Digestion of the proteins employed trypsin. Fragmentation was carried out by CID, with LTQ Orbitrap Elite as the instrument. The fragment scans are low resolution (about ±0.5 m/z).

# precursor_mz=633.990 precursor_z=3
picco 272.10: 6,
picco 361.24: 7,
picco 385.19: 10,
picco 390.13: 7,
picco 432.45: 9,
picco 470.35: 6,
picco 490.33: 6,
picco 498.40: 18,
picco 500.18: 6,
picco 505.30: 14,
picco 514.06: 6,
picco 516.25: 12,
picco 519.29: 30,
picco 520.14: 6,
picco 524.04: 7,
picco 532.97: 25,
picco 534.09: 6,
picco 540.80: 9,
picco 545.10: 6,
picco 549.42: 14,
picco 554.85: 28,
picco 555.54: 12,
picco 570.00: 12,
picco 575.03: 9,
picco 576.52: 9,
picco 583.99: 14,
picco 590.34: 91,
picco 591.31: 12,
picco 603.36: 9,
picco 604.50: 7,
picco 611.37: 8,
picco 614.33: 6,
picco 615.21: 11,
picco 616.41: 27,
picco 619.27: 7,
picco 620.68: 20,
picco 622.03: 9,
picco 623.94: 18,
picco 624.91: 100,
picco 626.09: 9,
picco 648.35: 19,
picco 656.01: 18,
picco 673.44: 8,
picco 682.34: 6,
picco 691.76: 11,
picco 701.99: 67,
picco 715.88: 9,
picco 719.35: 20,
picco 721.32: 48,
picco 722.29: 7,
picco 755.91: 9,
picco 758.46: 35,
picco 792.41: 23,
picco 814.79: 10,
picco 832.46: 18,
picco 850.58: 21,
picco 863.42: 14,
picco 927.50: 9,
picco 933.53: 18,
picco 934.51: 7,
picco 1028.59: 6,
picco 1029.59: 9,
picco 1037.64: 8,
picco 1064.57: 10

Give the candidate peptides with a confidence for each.
AEAILGAKDPAAAMAENEK (prob. 0.99)

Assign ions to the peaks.
mz,ion
272.10,b3
361.24,y6++
385.19,b4
390.13,y3
432.45,y8++
470.35,a5
498.40,b5
516.25,y10++
519.29,y4
520.14,y4 isotope
554.85,b12++
590.34,y5
591.31,y5 isotope
656.01,b14++
673.44,y13++
701.99,y14++
721.32,y6
722.29,y6 isotope
755.91,b16++
758.46,y15++
792.41,y7
850.58,y17++
863.42,y8
1037.64,b11

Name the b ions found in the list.
b3, b4, b5, b11, b12, b14 and b16.

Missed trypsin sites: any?
Count: 1. Location: after K8.

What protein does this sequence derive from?
Thiol:disulfide interchange protein (BAE27_10760, A0A1E7YL24), residues 186 to 204.

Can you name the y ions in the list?
y3, y4, y5, y6, y7, y8, y10, y13, y14, y15 and y17.